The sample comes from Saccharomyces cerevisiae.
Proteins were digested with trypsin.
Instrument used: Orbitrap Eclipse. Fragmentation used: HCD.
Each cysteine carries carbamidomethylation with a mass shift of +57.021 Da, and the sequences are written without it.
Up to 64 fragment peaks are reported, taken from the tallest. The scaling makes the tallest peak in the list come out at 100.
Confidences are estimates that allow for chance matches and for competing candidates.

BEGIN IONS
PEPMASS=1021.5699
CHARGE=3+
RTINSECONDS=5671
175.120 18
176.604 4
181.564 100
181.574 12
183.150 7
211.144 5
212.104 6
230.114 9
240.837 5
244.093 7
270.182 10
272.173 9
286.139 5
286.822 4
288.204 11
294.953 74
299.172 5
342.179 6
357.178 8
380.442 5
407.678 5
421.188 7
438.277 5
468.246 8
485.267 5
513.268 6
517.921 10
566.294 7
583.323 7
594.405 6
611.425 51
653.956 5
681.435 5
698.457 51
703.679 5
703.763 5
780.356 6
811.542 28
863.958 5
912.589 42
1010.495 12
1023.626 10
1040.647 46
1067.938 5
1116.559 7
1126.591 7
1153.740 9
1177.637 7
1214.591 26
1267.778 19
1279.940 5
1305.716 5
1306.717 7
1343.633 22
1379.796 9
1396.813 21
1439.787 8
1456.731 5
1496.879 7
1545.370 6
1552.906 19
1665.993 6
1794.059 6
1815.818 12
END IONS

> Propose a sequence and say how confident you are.
1. GVLDQNSTLGNK[+42.0106]QIGVENLQTLSPLILR, secure, 99%

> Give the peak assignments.
- 698.457: y6
- 611.425: y5
- 1040.647: y9
- 912.589: y8
- 811.542: y7
- 1396.813: y12
- 1267.778: y11
- 1552.906: y14
- 175.120: y1
- 288.204: y2
- 270.182: b3
- 1023.626: y9-NH3
- 1379.796: y12-NH3
- 230.114: internal-QT
- 1153.740: y10
- 357.178: internal-LDQ
- 183.150: internal-PL-CO
- 244.093: internal-DQ
- 1126.591: b21(2+)
- 1665.993: y15
- 342.179: internal-GNK[+42.0106]
- 513.268: b5
- 212.104: internal-QT-H2O
- 1794.059: y16
- 681.435: y6-NH3
- 299.172: internal-K[+42.0106]Q
- 211.144: internal-PL
- 286.139: internal-GVE